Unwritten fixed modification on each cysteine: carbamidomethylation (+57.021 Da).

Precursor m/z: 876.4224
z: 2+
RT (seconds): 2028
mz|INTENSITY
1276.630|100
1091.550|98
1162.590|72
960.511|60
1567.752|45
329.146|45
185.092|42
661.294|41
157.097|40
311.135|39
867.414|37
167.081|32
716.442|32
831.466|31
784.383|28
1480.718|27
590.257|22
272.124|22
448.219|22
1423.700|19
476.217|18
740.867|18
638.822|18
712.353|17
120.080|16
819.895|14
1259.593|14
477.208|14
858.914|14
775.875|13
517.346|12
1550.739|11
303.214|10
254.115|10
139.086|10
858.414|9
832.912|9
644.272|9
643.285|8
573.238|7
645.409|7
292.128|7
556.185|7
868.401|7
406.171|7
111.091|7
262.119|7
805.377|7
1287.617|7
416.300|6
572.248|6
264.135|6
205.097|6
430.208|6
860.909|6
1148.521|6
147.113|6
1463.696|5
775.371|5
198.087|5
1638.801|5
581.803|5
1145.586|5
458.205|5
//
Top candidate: [Acetyl]-AASGFNAMEDAQTLRK (prob. 99%)
Formula: C73H118N22O26S
Theoretical neutral mass: 1750.8308 Da
Share of listed intensity explained: 89%
Bonds covered: 15 of 15
From protein: Annexin A4 (ANXA4, P09525)
Peaks accounted for: 1276.630: y11, 1091.550: y9, 1162.590: y10, 960.511: y8, 1567.752: y14, 329.146: b4, 185.092: b2, 661.294: b7, 157.097: a2, 311.135: b4-H2O, 867.414: p-H2O++, 167.081: b2-H2O, 716.442: y6, 831.466: y7, 784.383: y14++, 1480.718: y13, 590.257: b6, 272.124: b3, 448.219: a5, 1423.700: y12, 476.217: b5, 740.867: y13++, 638.822: y11++, 712.353: y12++, 120.080: immonium F, 819.895: y15++, 775.875: y14-NH3++, 517.346: y4, 1550.739: y14-NH3, 303.214: y2, 254.115: b3-H2O, 644.272: b7-NH3, 643.285: b7-H2O, 645.409: y5, 292.128: SGF internal, 406.171: SGFN internal, 262.119: FN internal, 416.300: y3, 572.248: b6-H2O, 205.097: GF internal, 147.113: y1, 1463.696: y13-NH3, 775.371: y14-H2O++, 1638.801: y15, 581.803: y10++, 458.205: b5-H2O

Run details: The material is from Homo sapiens. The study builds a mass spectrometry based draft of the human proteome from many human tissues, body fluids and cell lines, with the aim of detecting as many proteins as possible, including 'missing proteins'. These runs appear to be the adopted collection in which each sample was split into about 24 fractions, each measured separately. The peptides result from digestion with trypsin. These are HCD spectra.